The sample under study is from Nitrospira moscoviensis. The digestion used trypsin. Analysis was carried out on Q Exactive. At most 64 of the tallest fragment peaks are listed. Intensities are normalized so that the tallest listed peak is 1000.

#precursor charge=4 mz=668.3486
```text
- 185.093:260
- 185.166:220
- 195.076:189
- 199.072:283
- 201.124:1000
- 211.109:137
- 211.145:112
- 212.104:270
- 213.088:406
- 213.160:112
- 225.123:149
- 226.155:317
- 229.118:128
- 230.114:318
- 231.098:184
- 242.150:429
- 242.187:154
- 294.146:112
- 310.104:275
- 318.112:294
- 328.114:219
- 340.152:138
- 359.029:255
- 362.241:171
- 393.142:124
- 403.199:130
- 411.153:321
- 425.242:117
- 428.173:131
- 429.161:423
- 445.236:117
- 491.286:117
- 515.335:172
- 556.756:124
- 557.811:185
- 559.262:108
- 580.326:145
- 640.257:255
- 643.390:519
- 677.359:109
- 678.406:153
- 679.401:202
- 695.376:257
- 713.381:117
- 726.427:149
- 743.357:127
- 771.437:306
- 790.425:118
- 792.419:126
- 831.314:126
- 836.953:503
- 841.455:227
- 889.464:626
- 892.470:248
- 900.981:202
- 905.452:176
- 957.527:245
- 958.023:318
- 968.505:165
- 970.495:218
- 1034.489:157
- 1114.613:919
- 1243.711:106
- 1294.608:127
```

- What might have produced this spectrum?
  1. (-17.03)-QSETQTVLQMADLKPKPATEESKK [99%]

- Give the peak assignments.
  199.072 b2, 310.104 b3-18, 318.112 internal MAD, 328.114 b3, 362.241 y3, 411.153 b4-18, 429.161 b4, 445.236 y8^2, 491.286 y4, 557.811 y10^2, 640.257 b6-18, 678.406 y12^2, 771.437 y14^2, 792.419 y7, 836.953 y15^2, 889.464 y8, 892.470 y16-17^2, 900.981 y16^2, 957.527 y17^2, 958.023 y17^2+i, 1114.613 y10

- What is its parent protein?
  Putative Nitrite oxidoreductase, cytochrome c containing membrane subunit (NITMOv2_3640, A0A0K2GHE3), residues 166 to 189.

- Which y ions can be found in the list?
  y3, y4, y7, y8, y10, y12, y14, y15, y16 and y17.